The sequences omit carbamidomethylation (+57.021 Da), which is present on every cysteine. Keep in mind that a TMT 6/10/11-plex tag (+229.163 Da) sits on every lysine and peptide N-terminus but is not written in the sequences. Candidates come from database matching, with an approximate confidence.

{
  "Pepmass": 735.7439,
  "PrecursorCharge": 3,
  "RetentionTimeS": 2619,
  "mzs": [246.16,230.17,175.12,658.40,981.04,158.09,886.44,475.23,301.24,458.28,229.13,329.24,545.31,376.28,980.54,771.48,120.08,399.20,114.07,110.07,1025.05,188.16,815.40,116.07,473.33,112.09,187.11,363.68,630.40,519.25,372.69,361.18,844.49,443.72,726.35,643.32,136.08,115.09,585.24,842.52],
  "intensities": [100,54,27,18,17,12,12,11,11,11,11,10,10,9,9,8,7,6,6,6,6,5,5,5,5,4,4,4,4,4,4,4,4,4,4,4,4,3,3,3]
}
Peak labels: 175.12 y1 +R | 246.16 y2 +A | 361.18 y3 +D | 519.25 y5 +SA | 329.24 b1 +V | 458.28 b2 +E | 545.31 b3 +S | 658.40 b4 +L | 771.48 b5 +I | 842.52 b6 +A | 980.54 b14++ | 158.09 y1-NH3 | 229.13 y2-NH3 | 301.24 a1 | 630.40 a4 | 112.09 imm(R-NH3) | 230.17 tag ion | 981.04 b14++ M+1
Sequence: VESLIAQKTEESADAR
Assignment confidence: 99%
Alternative assignments: none in contention
PTMs: only the fixed ones; Formula: C88[13C]8H163N23[15N]2O33; Theoretical neutral mass: 2204.2054 Da; Mass error: +2.0 ppm; Matched intensity: 72%; Bond coverage: 10 of 15; From protein: Laminin subunit beta-1 (Lamb1, P02469); Taxon: Mus musculus; Measured neutral mass: 2204.210 Da

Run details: Species: Mus musculus. Recorded for this sample: strain: C57BL/6 background; material: tibialis anterior muscle; health: mixed: healthy and Duchenne muscular dystrophy models; time: 80 weeks of age; multiplexed genotypes: wild type, mdx, mdx52 (3 mice each); fraction: IEF fraction 41. Proteolysis was carried out with trypsin. Fragmentation: HCD; instrument: Q Exactive.